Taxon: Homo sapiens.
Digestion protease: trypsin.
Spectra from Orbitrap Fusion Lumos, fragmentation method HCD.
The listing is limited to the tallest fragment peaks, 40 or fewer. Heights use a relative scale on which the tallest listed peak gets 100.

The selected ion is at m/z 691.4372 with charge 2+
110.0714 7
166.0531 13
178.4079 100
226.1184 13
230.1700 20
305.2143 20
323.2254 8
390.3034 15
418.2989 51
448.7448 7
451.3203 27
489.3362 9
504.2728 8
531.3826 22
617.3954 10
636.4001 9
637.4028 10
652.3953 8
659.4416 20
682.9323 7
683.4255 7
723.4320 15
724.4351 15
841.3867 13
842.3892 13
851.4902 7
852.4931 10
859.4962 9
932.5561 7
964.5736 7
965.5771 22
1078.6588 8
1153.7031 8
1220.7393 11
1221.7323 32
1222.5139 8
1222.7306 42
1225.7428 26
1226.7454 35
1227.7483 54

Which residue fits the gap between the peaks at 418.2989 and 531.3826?
Here the gap is 113.0837, a match for leucine or isoleucine (L/I) with its residue mass of 113.0841.

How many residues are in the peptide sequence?
8 amino acid residues.

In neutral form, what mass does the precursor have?
Result 1380.860 Da; calc: (m/z − 1.00728) × 2.

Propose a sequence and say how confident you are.
1) [TMTpro]-LLQSGGAK[TMTpro] (0.99)

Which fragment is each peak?
418.2989 [b1]; 451.3203 [y1]; 531.3826 [b2]; 659.4416 [b3]; 305.2143 [whole tag]; 390.3034 [a1]; 723.4320 [y5]; 636.4001 [y4]; 964.5736 [y7]; 851.4902 [y6]

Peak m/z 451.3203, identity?
m/z 451.3203: y1, the last residue (K), charge 1+.

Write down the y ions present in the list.
y1, y4, y5, y6 and y7.

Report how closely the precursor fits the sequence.
Error +0.9 ppm vs. calculated m/z 691.4366.